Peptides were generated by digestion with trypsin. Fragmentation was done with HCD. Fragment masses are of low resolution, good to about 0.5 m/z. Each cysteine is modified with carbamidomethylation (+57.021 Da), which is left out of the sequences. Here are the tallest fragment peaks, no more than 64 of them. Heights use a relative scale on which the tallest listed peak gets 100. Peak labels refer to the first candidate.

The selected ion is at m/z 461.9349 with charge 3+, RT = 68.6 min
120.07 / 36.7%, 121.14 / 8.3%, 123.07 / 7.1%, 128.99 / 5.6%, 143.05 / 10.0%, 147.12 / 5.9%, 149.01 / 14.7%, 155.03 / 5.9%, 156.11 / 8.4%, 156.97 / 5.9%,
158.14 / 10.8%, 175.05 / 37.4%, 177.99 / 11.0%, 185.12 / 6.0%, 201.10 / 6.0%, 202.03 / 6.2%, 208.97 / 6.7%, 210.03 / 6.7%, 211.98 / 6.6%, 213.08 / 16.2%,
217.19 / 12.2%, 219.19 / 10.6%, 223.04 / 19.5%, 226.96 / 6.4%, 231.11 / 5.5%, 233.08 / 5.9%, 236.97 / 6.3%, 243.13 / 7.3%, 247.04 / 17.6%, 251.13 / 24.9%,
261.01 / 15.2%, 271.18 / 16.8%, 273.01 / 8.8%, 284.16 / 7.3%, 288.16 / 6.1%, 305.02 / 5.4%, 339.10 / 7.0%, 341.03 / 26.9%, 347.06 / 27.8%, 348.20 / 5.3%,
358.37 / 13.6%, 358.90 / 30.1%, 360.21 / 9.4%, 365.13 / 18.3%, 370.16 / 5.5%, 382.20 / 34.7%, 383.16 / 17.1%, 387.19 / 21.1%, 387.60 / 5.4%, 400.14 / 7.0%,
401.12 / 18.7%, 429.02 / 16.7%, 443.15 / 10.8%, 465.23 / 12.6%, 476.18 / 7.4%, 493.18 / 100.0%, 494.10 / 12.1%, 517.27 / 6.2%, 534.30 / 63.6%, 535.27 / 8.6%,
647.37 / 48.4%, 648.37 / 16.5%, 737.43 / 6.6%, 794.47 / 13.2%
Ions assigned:
120.07	F immonium
175.05	y1
223.04	a2
233.08	b2-H2O
247.04	b4++
251.13	b2
288.16	y2
347.06	b3-H2O
360.21	b6-H2O++
365.13	b3
370.16	y3-NH3
387.19	y3
465.23	a4
476.18	b4-NH3
493.18	b4
494.10	b4 M+1
517.27	y4-NH3
534.30	y4
535.27	y4 M+1
647.37	y5
648.37	y5 M+1
737.43	b6
794.47	y6
Potential peptides:
1. HLNQPFIFVLR 0.80
2. HLNQPFLFVLR 0.15
These differ only by I and L, which have the same mass.
Observed mass: 1382.783 Da